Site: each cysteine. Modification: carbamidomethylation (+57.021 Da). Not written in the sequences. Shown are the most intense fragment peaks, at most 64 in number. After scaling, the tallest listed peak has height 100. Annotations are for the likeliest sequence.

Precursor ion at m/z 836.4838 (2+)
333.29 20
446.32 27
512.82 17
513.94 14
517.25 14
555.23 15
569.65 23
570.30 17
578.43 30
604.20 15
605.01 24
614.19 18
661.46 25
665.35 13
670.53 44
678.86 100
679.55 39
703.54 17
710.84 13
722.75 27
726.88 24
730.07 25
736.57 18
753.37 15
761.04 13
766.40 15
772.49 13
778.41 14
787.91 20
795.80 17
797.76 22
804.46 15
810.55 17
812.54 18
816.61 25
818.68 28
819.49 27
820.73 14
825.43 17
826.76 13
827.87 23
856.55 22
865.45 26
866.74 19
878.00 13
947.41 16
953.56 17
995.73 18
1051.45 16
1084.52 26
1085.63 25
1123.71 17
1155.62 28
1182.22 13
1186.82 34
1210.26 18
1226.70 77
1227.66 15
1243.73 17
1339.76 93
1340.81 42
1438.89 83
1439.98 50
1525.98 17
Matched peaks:
333.29  y3
446.32  y4
517.25  y5
578.43  b11++
670.53  b13++
678.86  y13++
736.57  y14++
816.61  y8
856.55  b8
953.56  b9-NH3
1084.52  b10
1085.63  y10
1155.62  b11
1186.82  y11
1226.70  b12
1227.66  b12 M+1
1339.76  b13
1340.81  b13 M+1
1438.89  b14
1439.98  b14 M+1
1525.98  b15
Candidate peptides:
- SIDAVTLRNNAALVSK, firm
Chemical formula: C71H126N22O24
Theoretical neutral mass: 1670.9315 Da
Intensity explained: 50%
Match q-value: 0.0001
Precursor neutral mass: 1670.953 Da

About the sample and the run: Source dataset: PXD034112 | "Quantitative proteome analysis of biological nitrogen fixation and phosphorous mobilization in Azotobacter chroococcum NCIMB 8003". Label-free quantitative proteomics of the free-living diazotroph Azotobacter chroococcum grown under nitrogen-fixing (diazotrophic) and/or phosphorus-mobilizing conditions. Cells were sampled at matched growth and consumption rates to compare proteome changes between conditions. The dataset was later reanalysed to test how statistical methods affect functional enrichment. Cells washed in phosphate buffer, sonicated, proteins precipitated with 2D Clean-Up kit, resuspended in urea buffer; label-free LC-MS/MS on Orbitrap Fusion. Sample conditions: organism: Azotobacter chroococcum; strain: NCIMB 8003; material: cells. Enzyme used for proteolysis: trypsin. Fragment spectra were generated by CID and measured on Orbitrap Fusion. Fragment masses are of low resolution, good to about 0.5 m/z.